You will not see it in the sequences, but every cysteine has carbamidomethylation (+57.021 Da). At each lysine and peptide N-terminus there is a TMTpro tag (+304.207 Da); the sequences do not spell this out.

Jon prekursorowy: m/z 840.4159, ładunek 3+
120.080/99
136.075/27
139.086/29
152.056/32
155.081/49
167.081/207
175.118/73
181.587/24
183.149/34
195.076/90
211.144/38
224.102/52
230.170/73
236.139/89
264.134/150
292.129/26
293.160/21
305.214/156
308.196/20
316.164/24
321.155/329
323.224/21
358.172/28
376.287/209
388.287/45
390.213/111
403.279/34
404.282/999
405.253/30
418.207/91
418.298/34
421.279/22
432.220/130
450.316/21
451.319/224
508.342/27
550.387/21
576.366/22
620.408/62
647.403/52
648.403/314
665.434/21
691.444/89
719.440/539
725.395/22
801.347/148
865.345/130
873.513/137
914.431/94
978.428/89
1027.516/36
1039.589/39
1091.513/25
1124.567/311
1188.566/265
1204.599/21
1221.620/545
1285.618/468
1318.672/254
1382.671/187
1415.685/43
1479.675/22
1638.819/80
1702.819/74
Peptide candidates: {"VPFAPGPS(+79.97)PPPLLGNM(+15.99)DQER": "99%"}
Chemical formula: C103[13C]7H173N26[15N]2O35PS | Precursor error: +0.3 ppm | Matched intensity: 73% | Bonds covered: 12 of 19 | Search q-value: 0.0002 | Precursor neutral mass: 2518.226 Da | Order taken from the database: P2-F3, P5-G6, P7-S8, G14-D17, Q18-E19
Ions assigned: {"120.080": "imm(F)", "155.081": "internal PG", "175.118": "y(1)", "183.149": "internal PL-28", "211.144": "internal PL", "305.214": "tag ion", "308.196": "internal PPL", "316.164": "internal PFA", "376.287": "a(1)", "404.282": "b(1)", "421.279": "internal PPLL", "432.220": "y(3)", "620.408": "a(3)", "648.403": "b(3)", "691.444": "a(4)", "719.440": "b(4)", "801.347": "y(7)-64", "865.345": "y(7)", "873.513": "b(6)", "914.431": "y(8)-64", "978.428": "y(8)", "1027.516": "y(9)-64", "1039.589": "b(8)-98", "1091.513": "y(9)", "1124.567": "y(10)-64", "1188.566": "y(10)", "1221.620": "y(11)-64", "1285.618": "y(11)", "1318.672": "y(12)-64", "1382.671": "y(12)", "1702.819": "y(16)-98"}

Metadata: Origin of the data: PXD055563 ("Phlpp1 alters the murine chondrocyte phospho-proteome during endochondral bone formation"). The sample was prepared from Mus musculus. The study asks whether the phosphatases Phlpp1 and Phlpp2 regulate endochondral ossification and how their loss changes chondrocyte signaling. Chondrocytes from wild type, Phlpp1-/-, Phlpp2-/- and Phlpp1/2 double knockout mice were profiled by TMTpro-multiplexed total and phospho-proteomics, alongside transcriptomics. The proteins had been digested by trypsin. The mass spectrometer used for acquisition was Orbitrap Fusion Lumos.